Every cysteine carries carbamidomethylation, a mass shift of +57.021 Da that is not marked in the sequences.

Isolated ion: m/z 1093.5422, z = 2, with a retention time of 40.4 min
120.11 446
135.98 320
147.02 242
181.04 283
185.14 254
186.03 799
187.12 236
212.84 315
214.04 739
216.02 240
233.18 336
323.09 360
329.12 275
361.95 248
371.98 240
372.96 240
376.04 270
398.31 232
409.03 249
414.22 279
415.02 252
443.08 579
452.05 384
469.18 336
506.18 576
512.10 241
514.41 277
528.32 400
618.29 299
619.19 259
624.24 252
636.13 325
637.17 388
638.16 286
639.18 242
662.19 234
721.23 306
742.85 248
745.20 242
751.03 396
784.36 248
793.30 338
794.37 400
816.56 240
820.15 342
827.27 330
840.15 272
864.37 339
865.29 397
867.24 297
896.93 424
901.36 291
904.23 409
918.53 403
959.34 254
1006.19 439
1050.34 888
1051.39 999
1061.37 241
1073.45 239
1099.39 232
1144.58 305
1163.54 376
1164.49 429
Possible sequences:
  NVFDPYSSLIWAGVMPSFR: 99%
Modified residues: none
Formula: C103H148N24O27S
Theoretical neutral mass: 2185.0666 Da
Precursor mass error: +1.5 ppm
Explained intensity: 25%
Taxon: Drosophila melanogaster
Measured neutral mass: 2185.070 Da
Order taken from the database: N1-V2, F3-L9, G13-V14, S17-R19
Interpreted peaks: 120.11 -> imm F, 135.98 -> imm Y, 186.03 -> a2, 214.04 -> b2, 409.03 -> y3, 506.18 -> y4, 637.17 -> y5, 793.30 -> y7, 864.37 -> y8, 1050.34 -> y9, 1163.54 -> y10

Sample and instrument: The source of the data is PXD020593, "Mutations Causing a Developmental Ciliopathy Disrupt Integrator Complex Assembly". Species listed for the study: Drosophila melanogaster and Homo sapiens. Conditions of this sample: strain: S2. The digest was prepared with trypsin. The instrument used was Orbitrap Fusion. Fragment masses are of low resolution, good to about 0.5 m/z.